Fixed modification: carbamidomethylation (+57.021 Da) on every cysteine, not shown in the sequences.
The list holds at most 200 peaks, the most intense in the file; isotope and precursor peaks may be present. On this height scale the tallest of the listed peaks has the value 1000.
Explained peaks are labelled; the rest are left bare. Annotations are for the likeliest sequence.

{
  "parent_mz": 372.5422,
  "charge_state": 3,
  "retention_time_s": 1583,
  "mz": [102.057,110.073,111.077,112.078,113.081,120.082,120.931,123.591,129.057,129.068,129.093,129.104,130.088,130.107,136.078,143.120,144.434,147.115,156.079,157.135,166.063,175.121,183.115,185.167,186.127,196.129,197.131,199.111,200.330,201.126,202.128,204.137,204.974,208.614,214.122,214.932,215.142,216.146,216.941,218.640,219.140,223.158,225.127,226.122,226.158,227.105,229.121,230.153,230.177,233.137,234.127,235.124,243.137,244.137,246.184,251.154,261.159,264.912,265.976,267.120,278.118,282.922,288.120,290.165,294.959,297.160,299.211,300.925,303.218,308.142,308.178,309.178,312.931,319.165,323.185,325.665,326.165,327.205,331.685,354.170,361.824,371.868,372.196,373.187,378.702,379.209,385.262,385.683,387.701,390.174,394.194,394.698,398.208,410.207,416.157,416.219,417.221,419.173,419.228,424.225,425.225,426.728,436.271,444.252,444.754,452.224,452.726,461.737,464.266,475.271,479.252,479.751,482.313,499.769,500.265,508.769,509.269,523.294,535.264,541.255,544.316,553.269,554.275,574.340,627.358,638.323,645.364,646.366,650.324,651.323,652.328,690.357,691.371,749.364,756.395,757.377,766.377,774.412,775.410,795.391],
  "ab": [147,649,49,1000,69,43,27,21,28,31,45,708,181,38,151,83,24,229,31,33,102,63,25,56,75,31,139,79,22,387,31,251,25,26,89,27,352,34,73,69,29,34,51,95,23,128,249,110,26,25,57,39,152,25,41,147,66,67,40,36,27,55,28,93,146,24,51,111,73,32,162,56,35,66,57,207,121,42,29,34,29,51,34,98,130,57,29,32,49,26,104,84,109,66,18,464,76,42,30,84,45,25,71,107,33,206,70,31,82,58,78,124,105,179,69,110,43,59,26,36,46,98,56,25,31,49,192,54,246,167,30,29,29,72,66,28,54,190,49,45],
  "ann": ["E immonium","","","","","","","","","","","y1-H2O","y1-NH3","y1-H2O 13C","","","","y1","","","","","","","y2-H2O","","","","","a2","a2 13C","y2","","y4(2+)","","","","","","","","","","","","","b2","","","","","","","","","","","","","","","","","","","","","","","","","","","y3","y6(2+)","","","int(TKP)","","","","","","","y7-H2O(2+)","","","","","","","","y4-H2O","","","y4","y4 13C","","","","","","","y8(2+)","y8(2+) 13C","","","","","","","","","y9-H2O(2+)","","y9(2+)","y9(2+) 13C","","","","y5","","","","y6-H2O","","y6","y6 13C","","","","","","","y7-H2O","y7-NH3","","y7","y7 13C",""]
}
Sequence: VEIETKPN(deam)GK
Chance of being right: 99%
Other candidates: none found
Molecular formula: C48H82N12O18
Share of listed intensity explained: 33%
Bond coverage: 9 of 9
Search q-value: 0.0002
Protein match: DNA gyrase subunit A (gyrA, A0A2X0Q2P5)
Neutral mass: 1114.605 Da
Stretches of unproven order: none

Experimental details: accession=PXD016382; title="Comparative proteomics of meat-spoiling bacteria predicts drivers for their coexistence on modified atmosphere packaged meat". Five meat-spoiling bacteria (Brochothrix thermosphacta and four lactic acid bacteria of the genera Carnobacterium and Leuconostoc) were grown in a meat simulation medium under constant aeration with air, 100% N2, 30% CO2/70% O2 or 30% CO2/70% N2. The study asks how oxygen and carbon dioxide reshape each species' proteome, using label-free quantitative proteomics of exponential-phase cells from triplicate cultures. Experimental condition: material: bacterial cells; medium: meat simulation medium; time: exponential growth phase. The protease here was trypsin. Note that the data were acquired on Q Exactive HF-X with HCD fragmentation.